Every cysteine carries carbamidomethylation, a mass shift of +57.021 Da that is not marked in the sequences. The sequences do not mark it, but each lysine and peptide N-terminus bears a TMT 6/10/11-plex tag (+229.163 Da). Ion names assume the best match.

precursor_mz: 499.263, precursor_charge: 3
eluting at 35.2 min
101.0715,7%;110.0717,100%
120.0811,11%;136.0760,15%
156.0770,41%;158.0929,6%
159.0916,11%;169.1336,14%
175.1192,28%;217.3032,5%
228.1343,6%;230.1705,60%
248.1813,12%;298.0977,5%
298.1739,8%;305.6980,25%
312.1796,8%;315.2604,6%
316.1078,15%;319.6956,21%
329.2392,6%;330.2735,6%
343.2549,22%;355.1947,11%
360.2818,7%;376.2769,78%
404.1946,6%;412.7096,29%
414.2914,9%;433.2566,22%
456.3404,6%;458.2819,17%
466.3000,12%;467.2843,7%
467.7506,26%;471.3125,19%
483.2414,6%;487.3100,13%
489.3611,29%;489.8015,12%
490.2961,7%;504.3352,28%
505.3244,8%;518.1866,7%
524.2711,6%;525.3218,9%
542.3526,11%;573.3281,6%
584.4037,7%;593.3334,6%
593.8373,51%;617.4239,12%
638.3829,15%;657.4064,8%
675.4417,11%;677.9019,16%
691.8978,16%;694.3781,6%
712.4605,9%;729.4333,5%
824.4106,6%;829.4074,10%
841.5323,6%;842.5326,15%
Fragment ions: [(156.0770, "y1 +H"), (316.1078, "y2 +C"), (518.1866, "y4 +AM"), (343.2549, "b1 +L"), (414.2914, "b2 +A"), (638.3829, "b4 +SH"), (319.6956, "b4^2"), (433.2566, "b6^2 +LN"), (489.8015, "b7^2 +L"), (525.3218, "b8^2 +A"), (298.0977, "y2-18"), (315.2604, "a1"), (110.0717, "immonium H"), (230.1705, "cleaved tag")]
Hits:
1) LASHLNLAMCH (99%)
Mods: only the fixed ones; Molecular formula: C61[13C]4H107N18[15N]O17S2; Calculated monoisotopic mass: 1494.7638 Da; Explained intensity: 34%; Backbone bonds with an ion: 8 of 10; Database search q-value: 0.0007; Species: Rattus norvegicus; Observed mass: 1494.767 Da; Peptide ends: one end was not made by the enzyme; Order not shown by the fragments: S3-H4, L5-N6

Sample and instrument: Organism(s): Rattus norvegicus. Conditions of this sample: material: adenohypophysis; multiplexed conditions: negative control and GnRH (gonadorelin) treated. Enzymatic digestion was performed using trypsin. Fragmentation by HCD; spectra measured on Q Exactive HF.